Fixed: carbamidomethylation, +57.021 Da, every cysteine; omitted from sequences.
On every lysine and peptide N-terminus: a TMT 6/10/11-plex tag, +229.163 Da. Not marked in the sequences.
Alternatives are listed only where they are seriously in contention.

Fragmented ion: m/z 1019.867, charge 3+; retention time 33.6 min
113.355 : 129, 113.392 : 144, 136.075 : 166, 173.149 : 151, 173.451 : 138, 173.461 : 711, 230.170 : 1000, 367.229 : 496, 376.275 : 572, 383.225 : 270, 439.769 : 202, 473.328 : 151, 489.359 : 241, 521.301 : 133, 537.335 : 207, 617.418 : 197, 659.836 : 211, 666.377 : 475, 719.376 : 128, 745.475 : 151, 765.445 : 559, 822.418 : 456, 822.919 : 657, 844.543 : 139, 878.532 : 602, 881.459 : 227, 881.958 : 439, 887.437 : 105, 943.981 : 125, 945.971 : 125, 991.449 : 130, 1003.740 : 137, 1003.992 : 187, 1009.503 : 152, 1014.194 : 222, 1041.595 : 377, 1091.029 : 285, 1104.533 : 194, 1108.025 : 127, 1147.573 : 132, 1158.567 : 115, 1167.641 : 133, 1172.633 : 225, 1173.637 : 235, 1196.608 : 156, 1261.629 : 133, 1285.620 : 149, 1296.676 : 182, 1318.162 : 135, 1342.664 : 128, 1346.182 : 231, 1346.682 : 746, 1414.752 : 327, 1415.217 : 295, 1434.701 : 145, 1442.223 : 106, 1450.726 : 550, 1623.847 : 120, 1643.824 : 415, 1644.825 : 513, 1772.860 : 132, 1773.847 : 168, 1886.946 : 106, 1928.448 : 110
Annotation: y1 +K 376.275, y2 +L 489.359, y3 +Q 617.418, y4 +Q 745.475, y5 +V 844.543, y7 +YC 1167.641, y8 +E 1296.676, y11 +PID[Cation:Na] 1643.824, y11^2 822.418, y12 +E 1772.860, y17^2 1196.608, y20^2 +GLE 1346.182, b1 +H 367.229, b3 +GL 537.335, b4 +E 666.377, b5 +V 765.445, b5^2 383.225, b6 +I 878.532, b6^2 439.769, b7 +Y 1041.595, b7^2 521.301, b8 +M 1172.633, b10 +IE 1414.752, b13^2 +PID[Cation:Na] 881.459, b14^2 +E 945.971, precursor-17^3 1014.194, imm. Y 136.075, intact tag 230.170, y11^2 iso1 822.919, b13^2 iso1 881.958, b8 iso1 1173.637, y11 iso1 1644.825
Candidate: HGLEVIYMIEPIDEYCVQQLK with a sodium ion in place of a proton (+21.982 Da) (unlocalised)
ID confidence: 90%
Source protein: Heat shock protein HSP 90-alpha (HSP90AA1, P07900) | Organism: Homo sapiens

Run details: Material from Homo sapiens was analysed. Sample conditions: material: sperm from semen; clinical group: normal. Protease: trypsin. The mass spectrometer used was Orbitrap Fusion, with HCD as the fragmentation method.